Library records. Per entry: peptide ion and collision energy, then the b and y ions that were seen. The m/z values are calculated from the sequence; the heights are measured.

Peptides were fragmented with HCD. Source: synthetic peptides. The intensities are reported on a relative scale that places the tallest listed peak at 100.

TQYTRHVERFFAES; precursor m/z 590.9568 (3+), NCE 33
	mass=106.050 h=18 ion=y1+
	mass=230.114 h=19 ion=b2+
	mass=235.092 h=2 ion=y2+
	mass=393.177 h=1 ion=b3+
	mass=394.196 h=4 ion=b6++
	mass=586.302 h=3 ion=b9++
	mass=639.323 h=3 ion=y10++
	mass=650.326 h=3 ion=b5+
	mass=659.836 h=3 ion=b10++
	mass=689.847 h=14 ion=y11++
	mass=733.370 h=9 ion=b11++
	mass=756.367 h=3 ion=y6+
	mass=768.889 h=20 ion=b12++
	mass=771.378 h=100 ion=y12++
	mass=787.385 h=4 ion=b6+
	mass=833.410 h=23 ion=b13++
	mass=835.408 h=13 ion=y13++
	mass=885.410 h=6 ion=y7+
	mass=984.479 h=3 ion=y8+
	mass=1121.537 h=3 ion=y9+

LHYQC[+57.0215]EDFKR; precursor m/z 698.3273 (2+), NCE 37
	mass=175.119 h=37 ion=y1+
	mass=251.150 h=100 ion=b2+
	mass=303.214 h=5 ion=y2+
	mass=414.214 h=20 ion=b3+
	mass=450.282 h=34 ion=y3+
	mass=565.309 h=6 ion=y4+
	mass=641.785 h=24 ion=y9++
	mass=854.383 h=16 ion=y6+
	mass=982.441 h=35 ion=y7+
	mass=1145.504 h=76 ion=y8+

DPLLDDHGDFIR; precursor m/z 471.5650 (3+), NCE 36
	mass=175.119 h=31 ion=y1+
	mass=213.087 h=22 ion=b2+
	mass=288.203 h=4 ion=y2+
	mass=326.171 h=10 ion=b3+
	mass=372.693 h=53 ion=y6++
	mass=403.688 h=2 ion=b7++
	mass=430.206 h=26 ion=y7++
	mass=435.271 h=46 ion=y3+
	mass=439.255 h=2 ion=b4+
	mass=487.720 h=40 ion=y8++
	mass=544.262 h=42 ion=y9++
	mass=550.298 h=16 ion=y4+
	mass=554.282 h=2 ion=b5+
	mass=600.804 h=13 ion=y10++
	mass=607.320 h=100 ion=y5+
	mass=744.379 h=35 ion=y6+
	mass=859.406 h=13 ion=y7+
	mass=974.433 h=24 ion=y8+
	mass=1087.517 h=4 ion=y9+

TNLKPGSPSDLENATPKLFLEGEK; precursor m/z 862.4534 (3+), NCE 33
	mass=147.113 h=10 ion=y1+
	mass=216.098 h=100 ion=b2+
	mass=276.155 h=2 ion=y2+
	mass=329.182 h=18 ion=b3+
	mass=333.177 h=16 ion=y3+
	mass=462.219 h=11 ion=y4+
	mass=499.251 h=2 ion=b10++
	mass=530.805 h=4 ion=y9++
	mass=575.304 h=12 ion=y5+
	mass=698.383 h=4 ion=b7+
	mass=722.372 h=15 ion=y6+
	mass=794.933 h=3 ion=y14++
	mass=835.456 h=13 ion=y7+
	mass=882.468 h=2 ion=b9+
	mass=932.494 h=3 ion=b18++
	mass=944.489 h=9 ion=y17++
	mass=963.551 h=4 ion=y8+
	mass=988.005 h=4 ion=y18++
	mass=997.495 h=8 ion=b10+
	mass=1060.604 h=43 ion=y9+
	mass=1065.042 h=26 ion=y20++
	mass=1161.651 h=12 ion=y10+
	mass=1232.688 h=7 ion=y11+
	mass=1239.622 h=3 ion=b12+
	mass=1346.731 h=10 ion=y12+
	mass=1475.774 h=8 ion=y13+
	mass=1588.858 h=4 ion=y14+